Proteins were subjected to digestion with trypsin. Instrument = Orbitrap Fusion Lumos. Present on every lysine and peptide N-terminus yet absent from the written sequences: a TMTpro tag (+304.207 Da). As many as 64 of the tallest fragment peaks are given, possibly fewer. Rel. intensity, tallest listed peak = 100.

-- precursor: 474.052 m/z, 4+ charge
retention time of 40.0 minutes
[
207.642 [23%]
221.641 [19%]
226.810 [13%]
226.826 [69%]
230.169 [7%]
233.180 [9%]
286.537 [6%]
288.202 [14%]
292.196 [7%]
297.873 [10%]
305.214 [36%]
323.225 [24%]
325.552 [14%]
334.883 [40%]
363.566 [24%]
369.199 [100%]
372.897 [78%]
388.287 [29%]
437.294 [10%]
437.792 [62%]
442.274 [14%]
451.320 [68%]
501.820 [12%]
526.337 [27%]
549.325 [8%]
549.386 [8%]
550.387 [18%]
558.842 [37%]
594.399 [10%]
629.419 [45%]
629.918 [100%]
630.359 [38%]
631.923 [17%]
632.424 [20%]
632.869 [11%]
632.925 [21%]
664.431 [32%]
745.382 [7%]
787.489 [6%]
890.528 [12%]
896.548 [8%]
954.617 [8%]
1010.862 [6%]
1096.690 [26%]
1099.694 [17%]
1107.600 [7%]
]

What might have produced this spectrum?
HKQNINVK
Assignment confidence: almost certain, 99%
Other possibilities: none

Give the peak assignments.
221.641 is b1^2+; 292.196 is b2^3+; 305.214 is cleaved tag; 334.883 is b3^3+; 372.897 is b4^3+; 437.792 is b2^2+; 442.274 is b1; 451.320 is y1; 501.820 is b3^2+; 550.387 is y2; 558.842 is b4^2+; 664.431 is y3

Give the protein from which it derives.
Transcriptional regulator, LysR family (Bd0897, Q6MPF8), residues 267 to 274.

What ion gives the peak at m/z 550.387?
m/z 550.387 is labelled y2, which refers to the last 2 residues (VK), charge 1+.